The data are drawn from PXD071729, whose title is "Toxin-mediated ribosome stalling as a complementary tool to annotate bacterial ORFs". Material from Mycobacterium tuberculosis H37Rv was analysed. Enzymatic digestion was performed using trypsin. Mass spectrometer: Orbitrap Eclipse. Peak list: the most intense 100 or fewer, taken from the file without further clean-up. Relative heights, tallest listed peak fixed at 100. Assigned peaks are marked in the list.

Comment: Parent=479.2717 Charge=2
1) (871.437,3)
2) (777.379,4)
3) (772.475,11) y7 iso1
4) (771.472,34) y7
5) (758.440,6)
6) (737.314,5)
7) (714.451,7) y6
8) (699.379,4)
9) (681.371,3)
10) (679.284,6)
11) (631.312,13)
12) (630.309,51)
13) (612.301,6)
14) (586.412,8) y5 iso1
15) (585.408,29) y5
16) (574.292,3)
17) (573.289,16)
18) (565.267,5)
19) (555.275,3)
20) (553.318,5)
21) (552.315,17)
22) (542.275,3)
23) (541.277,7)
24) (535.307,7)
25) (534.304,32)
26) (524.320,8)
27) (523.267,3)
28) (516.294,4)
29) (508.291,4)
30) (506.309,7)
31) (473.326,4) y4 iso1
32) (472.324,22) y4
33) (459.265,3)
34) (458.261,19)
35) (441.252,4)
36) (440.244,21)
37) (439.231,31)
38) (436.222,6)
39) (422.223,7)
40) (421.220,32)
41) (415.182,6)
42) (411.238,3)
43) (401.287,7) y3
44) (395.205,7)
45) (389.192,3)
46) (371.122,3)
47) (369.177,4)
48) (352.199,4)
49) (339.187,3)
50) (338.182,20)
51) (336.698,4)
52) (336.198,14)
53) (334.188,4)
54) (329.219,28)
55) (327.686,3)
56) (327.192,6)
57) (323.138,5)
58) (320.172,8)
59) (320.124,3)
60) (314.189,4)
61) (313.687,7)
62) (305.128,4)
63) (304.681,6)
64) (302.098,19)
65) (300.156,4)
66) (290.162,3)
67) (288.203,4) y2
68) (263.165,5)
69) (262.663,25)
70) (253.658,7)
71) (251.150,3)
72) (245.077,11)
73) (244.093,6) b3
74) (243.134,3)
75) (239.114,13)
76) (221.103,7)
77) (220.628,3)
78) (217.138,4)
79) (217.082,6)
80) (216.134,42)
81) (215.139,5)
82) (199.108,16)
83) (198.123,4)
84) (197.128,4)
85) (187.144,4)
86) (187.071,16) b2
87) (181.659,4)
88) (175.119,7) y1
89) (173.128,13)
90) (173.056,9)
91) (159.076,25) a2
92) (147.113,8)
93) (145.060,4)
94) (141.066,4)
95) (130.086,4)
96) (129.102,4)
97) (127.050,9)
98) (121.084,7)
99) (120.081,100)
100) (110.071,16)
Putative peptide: DAGELALLR (prob. 99%)
Molecular formula: C41H72N12O14
Theoretical neutral mass: 956.5291 Da
Mass error: -0.3 ppm
Intensity explained: 17%
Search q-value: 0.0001
Taxon: Mycobacterium tuberculosis
Observed mass: 956.529 Da
Residues the ladder does not order: D1-A2